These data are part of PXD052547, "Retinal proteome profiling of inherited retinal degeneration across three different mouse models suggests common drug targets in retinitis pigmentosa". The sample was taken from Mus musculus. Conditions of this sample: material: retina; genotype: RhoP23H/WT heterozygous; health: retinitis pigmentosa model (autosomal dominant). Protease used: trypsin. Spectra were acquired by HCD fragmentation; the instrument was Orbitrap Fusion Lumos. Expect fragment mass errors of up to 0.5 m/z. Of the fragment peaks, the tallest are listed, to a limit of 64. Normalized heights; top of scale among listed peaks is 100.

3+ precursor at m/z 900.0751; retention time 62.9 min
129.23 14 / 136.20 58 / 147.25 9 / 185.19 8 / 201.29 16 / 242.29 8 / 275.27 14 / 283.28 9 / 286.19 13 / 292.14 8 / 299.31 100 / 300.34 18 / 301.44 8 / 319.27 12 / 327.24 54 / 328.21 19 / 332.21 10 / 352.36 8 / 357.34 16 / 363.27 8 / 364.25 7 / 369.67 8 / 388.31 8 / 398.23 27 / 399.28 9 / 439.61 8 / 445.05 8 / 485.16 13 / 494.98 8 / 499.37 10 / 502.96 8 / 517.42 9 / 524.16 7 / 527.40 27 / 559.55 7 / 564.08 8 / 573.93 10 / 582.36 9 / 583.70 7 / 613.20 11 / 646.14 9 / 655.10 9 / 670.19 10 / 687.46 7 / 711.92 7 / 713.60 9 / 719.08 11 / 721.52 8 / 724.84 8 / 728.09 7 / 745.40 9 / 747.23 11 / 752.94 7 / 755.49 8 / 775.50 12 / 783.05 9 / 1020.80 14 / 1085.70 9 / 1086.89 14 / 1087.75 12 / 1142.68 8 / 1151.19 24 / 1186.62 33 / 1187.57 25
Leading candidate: YYAEMC[+57.0215]ASPGQSDTTFLEEELKK isolated at M+1
ID confidence: tentative, 50%
Alternatives: YYAEMC[+57.0215]ASPGQ[+0.9840]SDTTFLEEELKK (doubtful, 30%)
Deamidation and a 13C precursor both add about 1 Da.
Fragment annotation, taking the likeliest candidate: 299.31 -> a2 | 136.20 -> immonium Y | 327.24 -> b2 | 398.23 -> b3 | 527.40 -> b4 | 275.27 -> y2 | 1020.80 -> y18 2+ | 775.50 -> y6 | 499.37 -> y4-H2O or a4 | 147.25 -> y1 | 399.28 -> b3 13C | 517.42 -> y4 | 388.31 -> y3